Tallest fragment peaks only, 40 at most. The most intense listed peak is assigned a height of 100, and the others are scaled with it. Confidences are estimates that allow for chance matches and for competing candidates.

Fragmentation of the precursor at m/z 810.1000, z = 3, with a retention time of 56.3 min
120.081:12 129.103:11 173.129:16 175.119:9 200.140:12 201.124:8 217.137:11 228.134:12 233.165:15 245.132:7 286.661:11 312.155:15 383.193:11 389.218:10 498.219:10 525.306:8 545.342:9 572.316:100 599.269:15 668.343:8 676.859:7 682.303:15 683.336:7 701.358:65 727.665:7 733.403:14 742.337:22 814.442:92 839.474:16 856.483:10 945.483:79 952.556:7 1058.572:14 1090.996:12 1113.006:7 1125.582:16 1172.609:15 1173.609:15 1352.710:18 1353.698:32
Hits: {"Q(deam)SLADTTKPSLINIMIEPQATR": "uncertain", "QSLADTTKPSLIN(deam)IMIEPQATR": "outside chance"}
The site of the modification is ambiguous.
Identified fragments (top candidate):
120.081 12 none
129.103 11 none
173.129 16 internal SL-CO
175.119 9 y1
200.140 12 internal IN-CO
201.124 8 internal SL
217.137 11 internal IM-CO
228.134 12 internal IN
233.165 15 none
245.132 7 internal IM
286.661 11 y5^2+
312.155 15 b3-H2O
383.193 11 b4-H2O
389.218 10 none
498.219 10 b5-H2O
525.306 8 internal PSLIN
545.342 9 none
572.316 100 y5
599.269 15 b6-H2O
668.343 8 none
676.859 7 b13-H2O^2+
682.303 15 none
683.336 7 none
701.358 65 y6
727.665 7 none
733.403 14 b14-H2O^2+
742.337 22 none
814.442 92 y7
839.474 16 none
856.483 10 none
945.483 79 y8
952.556 7 none
1058.572 14 y9
1090.996 12 none
1113.006 7 none
1125.582 16 b11-H2O
1172.609 15 y10
1173.609 15 y10 isotope
1352.710 18 b13-H2O
1353.698 32 b13-NH3

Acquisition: The sample was sourced from Homo sapiens. The peptides result from digestion with trypsin. Peptides were fragmented with HCD.